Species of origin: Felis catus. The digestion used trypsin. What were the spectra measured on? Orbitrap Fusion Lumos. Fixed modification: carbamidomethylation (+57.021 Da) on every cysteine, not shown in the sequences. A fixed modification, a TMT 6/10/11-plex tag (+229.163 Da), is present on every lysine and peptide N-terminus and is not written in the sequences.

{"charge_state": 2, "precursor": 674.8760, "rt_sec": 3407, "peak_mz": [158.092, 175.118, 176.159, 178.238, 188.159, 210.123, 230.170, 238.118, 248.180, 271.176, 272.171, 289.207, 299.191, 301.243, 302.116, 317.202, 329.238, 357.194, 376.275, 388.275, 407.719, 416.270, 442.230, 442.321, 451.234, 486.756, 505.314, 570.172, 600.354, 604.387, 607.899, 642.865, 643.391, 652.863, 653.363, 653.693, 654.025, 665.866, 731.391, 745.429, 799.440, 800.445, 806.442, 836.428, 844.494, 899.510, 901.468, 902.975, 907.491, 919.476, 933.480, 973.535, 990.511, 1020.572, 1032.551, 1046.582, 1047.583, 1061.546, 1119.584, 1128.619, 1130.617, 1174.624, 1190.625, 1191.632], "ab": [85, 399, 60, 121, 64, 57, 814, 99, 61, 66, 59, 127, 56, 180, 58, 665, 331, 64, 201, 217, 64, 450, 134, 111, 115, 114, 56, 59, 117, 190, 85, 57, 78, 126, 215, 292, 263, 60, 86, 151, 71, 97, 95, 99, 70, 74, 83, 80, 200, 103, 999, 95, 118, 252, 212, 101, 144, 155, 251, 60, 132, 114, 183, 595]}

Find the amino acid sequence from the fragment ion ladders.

From precursor m/z 674.8760 and charge 2+, the neutral mass comes to 1347.737 Da.

The y series goes from the C-terminus, and its starting value is water plus a proton (19.018):
y1 175.118: +156.100 = R
y(n) 836.428: +661.310 = unidentified residues
y(n) 933.480: +97.052 = P
y(n) 1032.551: +99.071 = V
Remaining mass between the last y ion and MH+: 316.19 = S with the terminal +229.16

Reading the b ions from the N-terminus, with a proton (1.007) as the start:
b1 317.202: +316.195 = S with the terminal +229.16
b2 416.270: +99.068 = V
b4 600.354: +184.084 = a gap (could be P + S, in either order)
b5 731.391: +131.037 = M
b7 919.476: +188.085 = a gap (could be S + T, in either order)
b8 990.511: +71.035 = A
b9 1061.546: +71.035 = A
b10 1174.624: +113.078 = L/I
Difference between MH+ less water and the last b ion: 156.11 = R

Joining the ladders at b 600.354 and y 836.428: 87.03 = S

That gives SVPSM<gap 188.085>AALR; these steps do not settle the rest. Each L may be isoleucine.

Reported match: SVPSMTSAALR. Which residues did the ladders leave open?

The gap of 188.085 is TS, calculated 188.080.
Whole peptide: calculated 1347.738 Da, measured 1347.737.

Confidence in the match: high, 99%
Interpreted peaks: 158.092 y1-NH3, 175.118 y1, 230.170 tag ion, 271.176 y2-NH3, 289.207 a1, 317.202 b1, 388.275 a2, 416.270 b2, 600.354 b4, 665.866 parent-H2O++, 731.391 b5, 836.428 y8, 901.468 b7-H2O, 919.476 b7, 933.480 y9, 990.511 b8, 1032.551 y10, 1061.546 b9, 1174.624 b10
Likely co-fragmented peptide: VLTSDVEK [z=2] - 376.275 y1, 442.321 b2, 505.314 y2, 604.387 y3, 745.429 b5, 806.442 y5, 844.494 b6, 907.491 y6, 973.535 b7, 1020.572 y7